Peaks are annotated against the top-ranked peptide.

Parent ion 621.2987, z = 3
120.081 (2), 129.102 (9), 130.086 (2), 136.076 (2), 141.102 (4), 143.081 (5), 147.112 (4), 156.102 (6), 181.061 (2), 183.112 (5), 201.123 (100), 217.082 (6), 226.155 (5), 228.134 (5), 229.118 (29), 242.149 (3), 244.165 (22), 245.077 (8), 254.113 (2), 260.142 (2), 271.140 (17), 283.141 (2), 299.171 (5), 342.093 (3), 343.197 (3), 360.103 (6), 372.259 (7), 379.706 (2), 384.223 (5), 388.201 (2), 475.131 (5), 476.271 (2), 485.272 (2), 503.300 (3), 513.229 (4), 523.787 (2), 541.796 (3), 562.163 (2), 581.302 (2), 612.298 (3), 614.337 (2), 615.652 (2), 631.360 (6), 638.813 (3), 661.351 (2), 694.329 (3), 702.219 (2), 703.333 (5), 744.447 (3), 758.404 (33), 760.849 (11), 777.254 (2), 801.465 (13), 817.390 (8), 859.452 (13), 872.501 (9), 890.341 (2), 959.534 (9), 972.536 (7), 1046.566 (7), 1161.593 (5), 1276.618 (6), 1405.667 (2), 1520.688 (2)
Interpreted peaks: 147.11 [y1+ +K]; 244.17 [y2+ +P]; 372.26 [y3+ +K]; 503.30 [y4+ +M]; 631.36 [y5+ +Q]; 744.45 [y6+ +L]; 801.47 [y7+ +G]; 872.50 [y8+ +A]; 959.53 [y9+ +S]; 1046.57 [y10+ +S]; 523.79 [y10++]; 1161.59 [y11+ +D]; 581.30 [y11++]; 1276.62 [y12+ +D]; 638.81 [y12++]; 1405.67 [y13+ +E]; 703.33 [y13++]; 1520.69 [y14+ +D]; 760.85 [y14++]; 817.39 [y15++ +I]; 229.12 [b2+ +DI]; 129.10 [y1-H2O+]; 130.09 [y1-NH3+]; 226.16 [y2-H2O+]; 614.34 [y5-NH3+]; 694.33 [y13-H2O++]; 201.12 [a2+]; 217.08 [internal-DE-CO]; 242.15 [internal-LQ]; 245.08 [internal-DE]; 260.14 [internal-MK]; 299.17 [internal-GLQ]; 342.09 [internal-DED-H2O]; 360.10 [internal-DED]; 388.20 [internal-QMK]; 475.13 [internal-DEDD]
Putative IDs:
1) DIIDEDDSSAGLQMKPK 99%
Molecular formula: C77H128N20O31S; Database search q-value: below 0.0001; Protein match: Chromodomain-helicase-DNA-binding protein Mi-2 homolog isoform X1 (LOC113504594, A0A7E5WPT3); Position in protein: 687-703; Organism: Trichoplusia ni

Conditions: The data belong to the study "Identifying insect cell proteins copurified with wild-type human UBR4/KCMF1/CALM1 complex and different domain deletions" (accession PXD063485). Taxon: Trichoplusia ni. The sample: strain: High Five cells; material: purified recombinant human UBR4/KCMF1/CALM1 complex with copurified insect proteins; extract: HisTrap affinity and size-exclusion purification. The peptides come from proteins digested with trypsin. Spectra were acquired by HCD fragmentation; the instrument was Orbitrap Exploris 480.